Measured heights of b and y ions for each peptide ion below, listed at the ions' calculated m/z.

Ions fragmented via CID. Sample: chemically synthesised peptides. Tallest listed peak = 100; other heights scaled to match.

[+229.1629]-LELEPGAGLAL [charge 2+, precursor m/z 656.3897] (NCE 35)
203.139 4 (y2)
373.245 8 (y4)
585.381 8 (b3)
598.356 85 (y7)
714.424 100 (b4)
727.398 8 (y8)
939.535 23 (b7)
996.556 42 (b8)
1109.640 19 (b9)

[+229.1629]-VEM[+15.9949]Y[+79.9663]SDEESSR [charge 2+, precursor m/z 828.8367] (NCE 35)
262.151 2 (y2)
329.239 20 (b1)
349.183 20 (y3)
458.281 22 (b2)
478.226 23 (y4)
605.317 3 (b3)
607.268 100 (y5)
722.295 5 (y6)
809.327 5 (y7)
848.346 2 (b4)
935.378 5 (b5)
1050.405 69 (b6)
1052.357 7 (y8)
1179.448 18 (b7)
1199.392 11 (y9)
1308.490 21 (b8)
1328.435 3 (y10)
1395.522 2 (b9)
1482.554 3 (b10)

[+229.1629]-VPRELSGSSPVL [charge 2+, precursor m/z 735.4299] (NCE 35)
231.170 1 (y2)
328.223 8 (y3)
329.239 17 (b1)
415.255 2 (y4)
456.279 2 (b6²⁺)
484.790 3 (b7²⁺)
528.306 6 (b8²⁺)
571.314 1 (y11²⁺)
571.822 22 (b9²⁺)
582.393 2 (b3)
620.348 28 (b10²⁺)
646.341 2 (y7)
669.883 100 (b11²⁺)
711.435 7 (b4)
824.519 3 (b5)
911.551 3 (b6)
968.573 2 (b7)
1055.605 5 (b8)
1141.621 50 (y11)
1142.637 37 (b9)
1338.758 1 (b11)

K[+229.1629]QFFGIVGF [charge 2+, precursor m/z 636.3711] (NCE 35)
223.108 3 (y2)
322.176 12 (y3)
419.245 3 (b5²⁺)
435.260 3 (y4)
475.787 57 (b6²⁺)
486.324 6 (b2)
492.282 4 (y5)
525.321 98 (b7²⁺)
553.832 100 (b8²⁺)
780.461 10 (b4)
786.419 5 (y7)
837.482 5 (b5)
914.477 1 (y8)
950.566 40 (b6)
1049.635 3 (b7)
1106.656 2 (b8)

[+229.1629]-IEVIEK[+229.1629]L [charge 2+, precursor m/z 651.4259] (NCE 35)
343.254 35 (b1)
472.297 84 (b2)
489.360 58 (y2)
571.365 71 (b3)
585.879 100 (b6²⁺)
618.402 45 (y3)
684.449 32 (b4)
731.486 57 (y4)
813.492 47 (b5)
830.555 64 (y5)
959.597 64 (y6)

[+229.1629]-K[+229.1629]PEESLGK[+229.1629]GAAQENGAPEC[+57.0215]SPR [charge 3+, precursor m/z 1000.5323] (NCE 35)
359.204 5 (y3)
437.198 3 (y8²⁺)
519.234 25 (y4)
558.741 16 (y10²⁺)
571.845 5 (b6²⁺)
587.428 67 (b1)
600.355 5 (b7²⁺)
648.277 5 (y5)
658.288 2 (y12²⁺)
684.481 6 (b2)
745.330 54 (y6)
778.984 41 (b8²⁺)
807.495 27 (b9²⁺)
813.523 17 (b3)
816.367 6 (y7)
843.014 49 (b10²⁺)
873.388 21 (y8)
878.532 29 (b11²⁺)
900.947 6 (y15²⁺)
929.457 25 (y16²⁺)
942.566 100 (b4)
985.999 3 (y17²⁺)
987.431 22 (y9)
1007.083 3 (b13²⁺)
1029.598 46 (b5)
1064.104 10 (b14²⁺)
1092.615 27 (b15²⁺)
1094.037 29 (y19²⁺)
1116.474 14 (y10)
1128.134 70 (b16²⁺)
1142.682 8 (b6)
1158.558 2 (y20²⁺)
1199.704 8 (b7)
1207.084 84 (y21²⁺)
1241.181 52 (b18²⁺)
1244.532 17 (y11)
1315.570 21 (y12)
1321.197 11 (b19²⁺)
1364.713 13 (b20²⁺)
1386.607 19 (y13)
1443.628 27 (y14)
1556.962 3 (b8)
1800.886 2 (y15)

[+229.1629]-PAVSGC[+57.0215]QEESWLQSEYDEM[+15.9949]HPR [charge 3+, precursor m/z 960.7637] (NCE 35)
272.172 6 (y2)
343.158 6 (y5²⁺)
398.260 14 (b2)
400.671 3 (y6²⁺)
409.231 8 (y3)
482.203 3 (y7²⁺)
497.328 33 (b3)
546.724 3 (y8²⁺)
556.266 11 (y4)
584.361 14 (b4)
590.240 8 (y9²⁺)
641.382 14 (b5)
654.270 8 (y10²⁺)
685.309 33 (y5)
710.812 17 (y11²⁺)
800.336 31 (y6)
801.413 31 (b6)
803.851 28 (y12²⁺)
847.367 25 (y13²⁺)
911.889 14 (y14²⁺)
929.471 100 (b7)
963.399 6 (y7)
976.410 6 (y15²⁺)
1058.514 25 (b8)
1092.442 28 (y8)
1120.455 6 (y17²⁺)
1148.965 8 (y18²⁺)
1179.474 64 (y9)
1187.556 42 (b9)
1192.481 11 (y19²⁺)
1242.016 3 (y20²⁺)
1274.588 44 (b10)
1277.534 6 (y21²⁺)
1305.060 19 (b20²⁺)
1307.532 39 (y10)
1353.586 14 (b21²⁺)
1420.616 17 (y11)
1460.668 22 (b11)
1573.752 19 (b12)
1606.695 3 (y12)
1701.810 8 (b13)

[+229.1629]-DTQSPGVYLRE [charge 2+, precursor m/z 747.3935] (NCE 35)
304.162 6 (y2)
345.197 60 (b1)
417.246 10 (y3)
446.245 19 (b2)
574.303 52 (b3)
575.299 10 (y10²⁺)
580.309 21 (y4)
661.335 90 (b4)
673.867 100 (b10²⁺)
679.377 6 (y5)
736.399 6 (y6)
758.388 2 (b5)
815.410 35 (b6)
833.452 88 (y7)
914.478 90 (b7)
920.484 50 (y8)
1048.542 23 (y9)
1077.541 44 (b8)
1149.590 98 (y10)
1190.625 21 (b9)

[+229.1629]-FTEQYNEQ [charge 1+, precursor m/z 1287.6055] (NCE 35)
377.239 4 (b1)
478.286 7 (b2)
607.329 28 (b3)
735.387 45 (b4)
898.451 39 (b5)
911.374 1 (y7)
1012.494 48 (b6)
1141.536 100 (b7)

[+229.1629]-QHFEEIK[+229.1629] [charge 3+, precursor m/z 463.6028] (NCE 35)
188.642 1 (y1²⁺)
245.184 2 (y2²⁺)
248.147 18 (b2²⁺)
309.705 2 (y3²⁺)
321.682 43 (b3²⁺)
358.229 9 (b1)
374.226 2 (y4²⁺)
376.276 99 (y1)
386.203 91 (b4²⁺)
447.760 17 (y5²⁺)
450.724 100 (b5²⁺)
489.360 57 (y2)
495.288 94 (b2)
507.266 30 (b6²⁺)
516.290 2 (y6²⁺)
618.402 77 (y3)
642.356 15 (b3)
747.445 38 (y4)
771.399 4 (b4)
894.513 2 (y5)
900.441 5 (b5)